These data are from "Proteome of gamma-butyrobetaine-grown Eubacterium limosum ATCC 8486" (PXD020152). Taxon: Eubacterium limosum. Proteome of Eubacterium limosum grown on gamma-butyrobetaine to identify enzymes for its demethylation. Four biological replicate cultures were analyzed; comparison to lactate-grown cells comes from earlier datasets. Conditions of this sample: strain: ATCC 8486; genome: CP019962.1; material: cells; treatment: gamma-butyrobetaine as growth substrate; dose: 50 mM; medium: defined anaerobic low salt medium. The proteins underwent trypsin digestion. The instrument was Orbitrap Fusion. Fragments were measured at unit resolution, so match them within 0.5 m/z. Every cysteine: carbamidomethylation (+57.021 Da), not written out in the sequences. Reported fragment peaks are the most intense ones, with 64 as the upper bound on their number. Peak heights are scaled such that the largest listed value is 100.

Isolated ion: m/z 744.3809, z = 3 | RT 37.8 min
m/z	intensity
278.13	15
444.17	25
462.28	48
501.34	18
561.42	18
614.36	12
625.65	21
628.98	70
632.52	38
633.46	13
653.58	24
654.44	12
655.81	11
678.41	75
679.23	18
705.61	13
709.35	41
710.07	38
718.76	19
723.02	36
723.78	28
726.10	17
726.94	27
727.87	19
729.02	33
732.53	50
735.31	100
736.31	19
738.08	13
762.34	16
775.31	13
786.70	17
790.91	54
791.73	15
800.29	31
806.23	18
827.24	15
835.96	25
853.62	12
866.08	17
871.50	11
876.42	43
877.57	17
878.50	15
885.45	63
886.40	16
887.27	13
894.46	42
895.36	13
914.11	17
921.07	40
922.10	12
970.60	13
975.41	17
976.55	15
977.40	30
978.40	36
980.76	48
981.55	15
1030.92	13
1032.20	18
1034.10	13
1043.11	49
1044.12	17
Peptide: AVTPEMAKDEALVDEAVALMK
Assignment confidence: confident, 99%
Modified residues: none
Elemental formula: C96H163N23O33S2
Monoisotopic mass: 2230.1225 Da
Cleavages seen: 10 of 20
Measured neutral mass: 2230.121 Da
Residues whose order the peaks leave open: A1-V2, P4-L12, D14-E15
Peak labels: y2 at 278.13 | y4-18 at 444.17 | y4 at 462.28 | y5 at 561.42 | y6-18 at 614.36 | b12^2+ at 628.98 | y6 at 632.52 | y6 M+1 at 633.46 | b13^2+ at 678.41 | b15^2+ at 800.29 | b16^2+ at 835.96 | y8 at 876.42 | y8 M+1 at 877.57 | b17^2+ at 885.45 | b18^2+ at 921.07 | y9 at 975.41 | b19^2+ at 977.40 | y18^2+ at 980.76 | y19^2+ at 1030.92 | b20^2+ at 1043.11